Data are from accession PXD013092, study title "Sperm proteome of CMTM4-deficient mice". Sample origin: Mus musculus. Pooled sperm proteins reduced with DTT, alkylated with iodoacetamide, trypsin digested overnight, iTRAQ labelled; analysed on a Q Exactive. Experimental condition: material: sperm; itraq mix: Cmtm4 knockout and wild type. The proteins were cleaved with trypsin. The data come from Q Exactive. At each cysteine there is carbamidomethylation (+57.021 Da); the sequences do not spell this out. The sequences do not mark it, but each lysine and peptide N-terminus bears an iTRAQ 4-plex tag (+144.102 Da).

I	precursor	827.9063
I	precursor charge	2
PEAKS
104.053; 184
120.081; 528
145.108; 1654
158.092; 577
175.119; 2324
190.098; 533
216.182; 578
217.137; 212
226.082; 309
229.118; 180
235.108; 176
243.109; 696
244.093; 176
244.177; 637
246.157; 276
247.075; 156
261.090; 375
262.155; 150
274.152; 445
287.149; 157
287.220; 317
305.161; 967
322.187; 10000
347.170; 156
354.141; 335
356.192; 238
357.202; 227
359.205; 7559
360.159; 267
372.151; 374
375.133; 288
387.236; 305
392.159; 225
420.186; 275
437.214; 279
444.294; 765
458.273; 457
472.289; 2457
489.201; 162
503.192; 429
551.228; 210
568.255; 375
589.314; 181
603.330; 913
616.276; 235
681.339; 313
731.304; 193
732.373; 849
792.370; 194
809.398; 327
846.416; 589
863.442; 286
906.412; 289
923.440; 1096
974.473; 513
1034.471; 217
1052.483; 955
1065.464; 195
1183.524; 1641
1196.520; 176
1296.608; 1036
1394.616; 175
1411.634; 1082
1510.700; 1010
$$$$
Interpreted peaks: 175.119 -> y1, 322.187 -> y2, 437.214 -> y3, 568.255 -> y4, 681.339 -> y5, 809.398 -> y6, 923.440 -> y7, 1052.483 -> y8, 1183.524 -> y9, 1296.608 -> y10, 1411.634 -> y11, 244.177 -> b1, 359.205 -> b2, 472.289 -> b3, 603.330 -> b4, 732.373 -> b5, 846.416 -> b6, 974.473 -> b7, 158.092 -> y1-NH3, 305.161 -> y2-NH3, 420.186 -> y3-NH3, 551.228 -> y4-NH3, 792.370 -> y6-NH3, 906.412 -> y7-NH3, 1034.471 -> y8-H2O, 1394.616 -> y11-NH3, 216.182 -> a1, 444.294 -> a3, 226.082 -> internal EN-H2O, 229.118 -> internal DI, 243.109 -> internal NQ, 244.093 -> internal EN, 247.075 -> internal MD, 261.090 -> internal ME, 354.141 -> internal ENQ-H2O, 356.192 -> internal NQI, 360.159 -> internal DIM, 372.151 -> internal ENQ, 375.133 -> internal MEN, 489.201 -> internal DIME, 503.192 -> internal MENQ, 104.053 -> immonium M, 120.081 -> immonium F, 145.108 -> cleaved tag
Suggested sequence: VDIMENQIMDFR
Confidence: 99%
Calculated monoisotopic mass: 1653.7976 Da